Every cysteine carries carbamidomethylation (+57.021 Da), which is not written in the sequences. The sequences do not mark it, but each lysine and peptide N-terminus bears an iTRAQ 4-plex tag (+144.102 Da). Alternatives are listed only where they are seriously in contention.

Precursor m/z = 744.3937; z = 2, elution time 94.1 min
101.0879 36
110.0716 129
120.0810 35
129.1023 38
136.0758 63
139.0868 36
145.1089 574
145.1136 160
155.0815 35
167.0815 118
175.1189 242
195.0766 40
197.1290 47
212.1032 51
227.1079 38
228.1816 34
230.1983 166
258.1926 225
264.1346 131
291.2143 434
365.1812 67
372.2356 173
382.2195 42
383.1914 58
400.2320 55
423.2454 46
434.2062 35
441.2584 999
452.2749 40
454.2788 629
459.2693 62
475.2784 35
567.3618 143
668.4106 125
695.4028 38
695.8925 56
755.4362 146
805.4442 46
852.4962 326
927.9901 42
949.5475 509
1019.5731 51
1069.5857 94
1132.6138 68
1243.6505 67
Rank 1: LNS[Phospho]PPSTIYK (prob. 99%)
Modified residues: phosphorylation on S3 | Molecular formula: C59[13C]6H107N14[15N]2O21P | Calculated monoisotopic mass: 1486.7676 Da | Matched intensity: 72% | Bond coverage: 9 of 9 | Organism: Mus musculus | Stretches of unproven order: none
Interpreted peaks:
Y immonium	136.0758
cleaved tag	145.1089
a1	230.1983
b1	258.1926
y1	291.2143
b2	372.2356
int(PPST)	383.1914
b3-98	441.2584
y2	454.2788
y7(2+)	475.2784
y3	567.3618
y4	668.4106
precursor-98(2+)	695.4028
y5	755.4362
y6	852.4962
y7	949.5475
y9-98	1132.6138

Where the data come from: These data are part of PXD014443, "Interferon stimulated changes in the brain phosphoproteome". The sample is from Mus musculus. Recorded for this sample: material: primary astrocytes; extract: singly phosphorylated peptides; fraction: 2. Peptides were produced with trypsin as the protease. Run on Q Exactive.